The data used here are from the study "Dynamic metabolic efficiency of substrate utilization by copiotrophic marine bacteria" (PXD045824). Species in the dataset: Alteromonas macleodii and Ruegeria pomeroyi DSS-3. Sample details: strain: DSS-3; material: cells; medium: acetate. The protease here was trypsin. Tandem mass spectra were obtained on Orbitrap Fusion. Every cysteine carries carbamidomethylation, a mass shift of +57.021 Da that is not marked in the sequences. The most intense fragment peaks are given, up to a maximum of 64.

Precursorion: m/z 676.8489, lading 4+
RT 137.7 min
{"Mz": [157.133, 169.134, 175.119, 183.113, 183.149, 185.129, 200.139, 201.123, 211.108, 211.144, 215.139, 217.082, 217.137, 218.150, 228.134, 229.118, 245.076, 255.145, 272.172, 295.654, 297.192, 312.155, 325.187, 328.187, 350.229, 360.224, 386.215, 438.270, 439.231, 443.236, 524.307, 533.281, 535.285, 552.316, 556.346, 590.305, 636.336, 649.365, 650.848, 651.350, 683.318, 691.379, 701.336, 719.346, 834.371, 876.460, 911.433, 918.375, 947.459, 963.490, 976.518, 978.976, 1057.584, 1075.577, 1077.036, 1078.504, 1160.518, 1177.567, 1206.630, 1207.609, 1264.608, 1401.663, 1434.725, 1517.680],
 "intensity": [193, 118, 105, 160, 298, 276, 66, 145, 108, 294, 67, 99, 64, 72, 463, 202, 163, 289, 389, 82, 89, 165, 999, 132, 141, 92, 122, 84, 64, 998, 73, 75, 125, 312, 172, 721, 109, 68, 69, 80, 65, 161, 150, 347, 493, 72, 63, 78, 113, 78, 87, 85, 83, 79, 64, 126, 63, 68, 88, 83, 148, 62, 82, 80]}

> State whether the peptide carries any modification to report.
No, none to report.

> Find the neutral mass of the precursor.
The value is 2703.366 Da, the product of (m/z − 1.00728) and 4.

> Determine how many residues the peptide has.
Number of residues: 24.

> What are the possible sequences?
INPLNPVDLVIDHSVMIDEFGNPR, probability 0.99

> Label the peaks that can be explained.
175.119 -> y1, 183.149 -> internal PL-CO, 200.139 -> a2, 201.123 -> internal DL-CO, 211.108 -> b2-NH3, 211.144 -> internal PL, 217.082 -> internal DE-CO, 228.134 -> b2, 229.118 -> internal DL, 245.076 -> internal DE, 255.145 -> y2-NH3, 272.172 -> y2, 295.654 -> y5²⁺, 297.192 -> a3, 312.155 -> internal PVD, 325.187 -> b3, 328.187 -> internal VDL, 386.215 -> y3, 438.270 -> b4, 439.231 -> internal NPLN, 443.236 -> y4, 524.307 -> internal PVDLV, 535.285 -> b5-NH3, 552.316 -> b5, 590.305 -> y5, 636.336 -> internal PLNPVD, 649.365 -> b6, 701.336 -> y12²⁺, 719.346 -> y6, 834.371 -> y7, 947.459 -> y8, 978.976 -> y17²⁺, 1077.036 -> y19²⁺, 1078.504 -> y9, 1177.567 -> y10, 1264.608 -> y11, 1401.663 -> y12

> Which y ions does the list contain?
y1, y2, y3, y4, y5, y6, y7, y8, y9, y10, y11, y12, y17 and y19.